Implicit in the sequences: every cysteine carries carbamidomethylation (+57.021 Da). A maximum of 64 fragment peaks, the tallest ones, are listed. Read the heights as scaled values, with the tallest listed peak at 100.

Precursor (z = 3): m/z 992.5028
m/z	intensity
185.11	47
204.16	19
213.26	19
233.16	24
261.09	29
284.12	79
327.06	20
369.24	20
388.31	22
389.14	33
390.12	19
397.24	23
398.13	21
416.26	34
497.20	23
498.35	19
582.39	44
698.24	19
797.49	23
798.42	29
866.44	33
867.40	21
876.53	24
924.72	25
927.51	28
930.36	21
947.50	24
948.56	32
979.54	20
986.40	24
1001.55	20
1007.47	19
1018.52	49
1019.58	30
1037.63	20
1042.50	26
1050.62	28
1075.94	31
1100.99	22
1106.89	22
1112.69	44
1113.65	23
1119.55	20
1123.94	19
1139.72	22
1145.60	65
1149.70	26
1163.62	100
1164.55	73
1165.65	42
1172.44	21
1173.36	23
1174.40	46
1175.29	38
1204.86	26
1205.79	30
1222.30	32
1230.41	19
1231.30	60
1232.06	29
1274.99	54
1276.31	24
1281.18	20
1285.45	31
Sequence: ADQTVLTEDEKKELEN[Deamidated]LAAMDLELQK
How sure: 60%
Alternatives: ADQTVLTEDEKKELENLAAMDLELQK selected as M+1 [15%]
Either deamidation, or the instrument picked a heavier isotope.
Annotated peaks for the leading candidate:
185.11	47	?
204.16	19	?
213.26	19	?
233.16	24	?
261.09	29	?
284.12	79	?
327.06	20	?
369.24	20	?
388.31	22	y3
389.14	33	?
390.12	19	?
397.24	23	?
398.13	21	?
416.26	34	b4
497.20	23	b5-18
498.35	19	?
582.39	44	?
698.24	19	?
797.49	23	?
798.42	29	?
866.44	33	?
867.40	21	?
876.53	24	y7
924.72	25	?
927.51	28	?
930.36	21	?
947.50	24	y8
948.56	32	?
979.54	20	b17^2
986.40	24	?
1001.55	20	y9-17
1007.47	19	?
1018.52	49	y9
1019.58	30	y9+i
1037.63	20	?
1042.50	26	?
1050.62	28	b19^2 or y18-18^2
1075.94	31	?
1100.99	22	?
1106.89	22	?
1112.69	44	?
1113.65	23	?
1119.55	20	?
1123.94	19	y19^2
1139.72	22	?
1145.60	65	?
1149.70	26	?
1163.62	100	?
1164.55	73	?
1165.65	42	?
1172.44	21	?
1173.36	23	b21^2
1174.40	46	y20^2
1175.29	38	?
1204.86	26	?
1205.79	30	?
1222.30	32	?
1230.41	19	b22^2 or b11
1231.30	60	y21^2
1232.06	29	?
1274.99	54	?
1276.31	24	?
1281.18	20	?
1285.45	31	?

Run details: Sample origin: Homo sapiens. Enzymatic digestion was performed using trypsin. Acquisition: HCD on Orbitrap Fusion Lumos. Fragment masses are of low resolution, good to about 0.5 m/z.